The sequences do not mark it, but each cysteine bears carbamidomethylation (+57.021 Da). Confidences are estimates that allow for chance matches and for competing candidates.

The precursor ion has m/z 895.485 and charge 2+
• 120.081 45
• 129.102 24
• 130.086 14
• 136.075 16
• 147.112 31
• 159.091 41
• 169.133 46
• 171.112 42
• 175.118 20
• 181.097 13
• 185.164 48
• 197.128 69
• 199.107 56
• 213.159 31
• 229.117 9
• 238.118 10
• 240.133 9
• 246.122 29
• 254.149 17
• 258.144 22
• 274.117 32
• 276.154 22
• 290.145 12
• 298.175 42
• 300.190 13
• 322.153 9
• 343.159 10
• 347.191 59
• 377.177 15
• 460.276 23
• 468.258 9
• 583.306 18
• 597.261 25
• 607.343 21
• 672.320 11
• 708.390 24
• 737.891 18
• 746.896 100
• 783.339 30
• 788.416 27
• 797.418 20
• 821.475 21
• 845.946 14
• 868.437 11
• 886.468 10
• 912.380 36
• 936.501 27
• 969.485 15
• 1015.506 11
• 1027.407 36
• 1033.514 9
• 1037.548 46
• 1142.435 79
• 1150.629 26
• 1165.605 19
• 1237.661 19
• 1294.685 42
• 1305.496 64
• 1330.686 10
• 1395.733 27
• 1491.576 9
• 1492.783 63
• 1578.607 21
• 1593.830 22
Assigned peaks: 147.112 [y1 +K] | 276.154 [y2 +E] | 347.191 [y3 +A] | 460.276 [y4 +I] | 607.343 [y5 +F] | 708.390 [y6 +T] | 821.475 [y7 +L] | 936.501 [y8 +D] | 1037.548 [y9 +T] | 1150.629 [y10 +L] | 1237.661 [y11 +S] | 1294.685 [y12 +G] | 1395.733 [y13 +T] | 1492.783 [y14 +P] | 746.896 [y14^2] | 1593.830 [y15 +T] | 797.418 [y15^2] | 845.946 [y16^2 +P] | 197.128 [b2 +VP] | 298.175 [b3 +T] | 969.485 [b10] | 1330.686 [b13 +LTF] | 129.102 [y1-H2O] | 130.086 [y1-NH3] | 258.144 [y2-H2O] | 737.891 [y14-H2O^2] | 788.416 [y15-H2O^2] | 1165.605 [b12-H2O] | 169.133 [a2] | 886.468 [precursor-H2O^2] | 171.112 [internal PT-CO] | 181.097 [internal PT-H2O] | 199.107 [internal PT] | 229.117 [internal DL] | 343.159 [internal PTGS] | 120.081 [imm. F]
Sequence: VPTPTGSLTDLTFIAEK
Certainty: 0.99
Modified residues: none
Monoisotopic mass: 1788.9509 Da
Share of listed intensity explained: 62%
Bond coverage: 16 of 16
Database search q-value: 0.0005
Measured neutral mass: 1788.955 Da
Residues whose order the peaks leave open: none

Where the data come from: Recorded for this sample: organism: Homo sapiens; material: ancient dental calculus; protein fraction: insoluble (GuHCl). Digest: trypsin.